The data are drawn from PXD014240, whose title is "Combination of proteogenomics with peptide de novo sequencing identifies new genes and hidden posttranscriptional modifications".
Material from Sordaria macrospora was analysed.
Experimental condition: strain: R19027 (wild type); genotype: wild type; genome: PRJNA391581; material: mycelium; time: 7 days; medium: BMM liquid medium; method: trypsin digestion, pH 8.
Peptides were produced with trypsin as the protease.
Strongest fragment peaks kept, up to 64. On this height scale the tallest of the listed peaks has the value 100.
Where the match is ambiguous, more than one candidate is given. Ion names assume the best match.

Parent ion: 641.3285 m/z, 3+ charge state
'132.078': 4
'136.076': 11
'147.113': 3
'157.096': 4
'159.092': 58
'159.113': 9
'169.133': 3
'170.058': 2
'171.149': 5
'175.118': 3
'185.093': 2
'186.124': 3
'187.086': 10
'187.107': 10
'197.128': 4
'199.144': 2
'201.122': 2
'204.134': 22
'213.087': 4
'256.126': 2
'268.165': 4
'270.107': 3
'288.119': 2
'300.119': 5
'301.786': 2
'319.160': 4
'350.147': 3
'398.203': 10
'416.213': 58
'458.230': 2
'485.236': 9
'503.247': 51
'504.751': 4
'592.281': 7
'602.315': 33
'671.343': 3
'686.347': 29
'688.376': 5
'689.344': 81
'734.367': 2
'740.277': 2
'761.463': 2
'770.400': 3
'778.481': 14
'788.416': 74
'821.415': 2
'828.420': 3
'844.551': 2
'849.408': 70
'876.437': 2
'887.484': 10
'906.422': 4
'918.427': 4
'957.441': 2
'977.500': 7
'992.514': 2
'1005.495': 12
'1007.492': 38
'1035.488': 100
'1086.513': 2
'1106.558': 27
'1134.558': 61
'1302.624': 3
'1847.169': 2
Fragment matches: 147.11 = y1 | 204.13 = y2 | 319.16 = y3 | 416.21 = y4 | 503.25 = y5 | 602.32 = y6 | 689.34 = y7 | 788.42 = y8 | 887.48 = y9 | 458.23 = b4 | 686.35 = b6 | 849.41 = b7 | 1035.49 = b8 | 1134.56 = b9 | 186.12 = y2-H2O | 187.11 = y2-NH3 | 398.20 = y4-H2O | 485.24 = y5-H2O | 671.34 = y7-H2O | 770.40 = y8-H2O | 821.42 = a7 | 1007.49 = a8 | 1106.56 = a9 | 157.10 = internal SP-CO | 171.15 = internal VV-CO | 185.09 = internal SP | 199.14 = internal VV | 213.09 = internal PD | 270.11 = internal PDG | 300.12 = internal SPD | 350.15 = internal YW | 136.08 = immonium Y | 159.09 = immonium W
Sequences that fit:
  DSVRVEYWVVSVSPDGK (confident, 99%)
Formula: C86H132N22O28
Precursor error: +2.9 ppm
From protein: Uncharacterized protein (SMACR_04197, A0A8S8ZMU5)
Location: 209-225
Taxon: Sordaria macrospora
Precursor neutral mass: 1920.964 Da
Order taken from the database: D1-R4, V5-E6